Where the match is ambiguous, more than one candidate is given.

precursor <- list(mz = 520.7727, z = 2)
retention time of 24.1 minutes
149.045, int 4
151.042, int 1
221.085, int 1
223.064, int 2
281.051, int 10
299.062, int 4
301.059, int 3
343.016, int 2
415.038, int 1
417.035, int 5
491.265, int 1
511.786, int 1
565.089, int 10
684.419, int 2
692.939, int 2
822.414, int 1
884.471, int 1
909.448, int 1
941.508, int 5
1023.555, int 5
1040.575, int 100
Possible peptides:
1. KPQPQQDSL (prob. 90%)
Error: +1.0 ppm; Cleavages seen: 2 of 8; Protein: Proteasome adapter and scaffold protein ECM29 (ECPAS, Q5VYK3); Taxon: Homo sapiens; Stretches of unproven order: K1-D7
Fragment ions:
149.045, int 4 [?]
151.042, int 1 [?]
221.085, int 1 [?]
223.064, int 2 [?]
281.051, int 10 [?]
299.062, int 4 [?]
301.059, int 3 [?]
343.016, int 2 [?]
415.038, int 1 [?]
417.035, int 5 [?]
491.265, int 1 [?]
511.786, int 1 [?]
565.089, int 10 [?]
684.419, int 2 [?]
692.939, int 2 [?]
822.414, int 1 [b7]
884.471, int 1 [?]
909.448, int 1 [b8]
941.508, int 5 [?]
1023.555, int 5 [?]
1040.575, int 100 [?]

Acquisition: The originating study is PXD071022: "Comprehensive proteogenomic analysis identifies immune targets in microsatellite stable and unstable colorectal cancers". Sample source (organism): Homo sapiens. Recorded for this sample: material: primary tumor tissue (colon); clinical group: mucinous adenocarcinoma; extract: HLA class I peptides (W6/32 immunoprecipitation). There was no protease digestion in this experiment. Analysis was carried out on Orbitrap Ascend.